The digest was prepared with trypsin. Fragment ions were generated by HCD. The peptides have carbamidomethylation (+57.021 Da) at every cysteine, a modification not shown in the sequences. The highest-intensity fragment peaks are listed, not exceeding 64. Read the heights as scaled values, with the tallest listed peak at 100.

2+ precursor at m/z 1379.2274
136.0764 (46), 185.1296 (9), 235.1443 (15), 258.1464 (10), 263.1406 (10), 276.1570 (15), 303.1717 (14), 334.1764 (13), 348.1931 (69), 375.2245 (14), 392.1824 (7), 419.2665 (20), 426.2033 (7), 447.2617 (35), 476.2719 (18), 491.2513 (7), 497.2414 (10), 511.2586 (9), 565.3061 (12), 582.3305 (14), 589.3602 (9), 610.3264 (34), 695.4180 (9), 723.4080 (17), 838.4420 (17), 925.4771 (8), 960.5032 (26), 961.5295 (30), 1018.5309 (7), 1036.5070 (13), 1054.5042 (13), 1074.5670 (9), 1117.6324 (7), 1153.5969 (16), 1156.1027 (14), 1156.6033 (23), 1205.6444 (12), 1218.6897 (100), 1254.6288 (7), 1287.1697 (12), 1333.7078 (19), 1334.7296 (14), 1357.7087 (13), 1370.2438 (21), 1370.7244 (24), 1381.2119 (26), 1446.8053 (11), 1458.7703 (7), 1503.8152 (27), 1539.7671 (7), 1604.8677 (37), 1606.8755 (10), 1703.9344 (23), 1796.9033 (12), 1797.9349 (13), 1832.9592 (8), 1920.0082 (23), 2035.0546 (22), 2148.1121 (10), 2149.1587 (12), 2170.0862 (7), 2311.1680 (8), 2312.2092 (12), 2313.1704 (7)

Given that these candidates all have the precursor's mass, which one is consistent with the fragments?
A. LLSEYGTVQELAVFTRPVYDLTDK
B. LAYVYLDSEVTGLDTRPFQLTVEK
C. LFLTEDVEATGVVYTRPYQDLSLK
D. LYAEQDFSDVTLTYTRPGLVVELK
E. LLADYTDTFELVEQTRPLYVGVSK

Selected: B, LAYVYLDSEVTGLDTRPFQLTVEK.

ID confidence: confident
Peak identities: {"276.1570": "y2", "375.2245": "y3", "476.2719": "y4", "589.3602": "y5", "961.5295": "y8", "1117.6324": "y9", "1218.6897": "y10", "1333.7078": "y11", "1446.8053": "y12", "1503.8152": "y13", "1604.8677": "y14", "1703.9344": "y15", "1832.9592": "y16", "1920.0082": "y17", "960.5032": "y17 2+", "2035.0546": "y18", "2148.1121": "y19", "1074.5670": "y19 2+", "2311.1680": "y20", "1156.1027": "y20 2+", "1205.6444": "y21 2+", "1287.1697": "y22 2+", "185.1296": "b2", "348.1931": "b3", "447.2617": "b4", "610.3264": "b5", "723.4080": "b6", "838.4420": "b7", "925.4771": "b8", "1054.5042": "b9", "1153.5969": "b10", "1254.6288": "b11", "1539.7671": "b14", "1796.9033": "b16", "258.1464": "y2-H2O", "1036.5070": "b9-H2O", "419.2665": "a4", "582.3305": "a5", "695.4180": "a6", "1370.7244": "p-NH3 2+", "235.1443": "internal YV-CO", "263.1406": "internal YV", "334.1764": "internal AYV", "392.1824": "internal YLD", "426.2033": "internal YVY", "491.2513": "internal VYLD", "497.2414": "internal AYVY", "136.0764": "immonium Y", "1156.6033": "y20 2+ iso1"}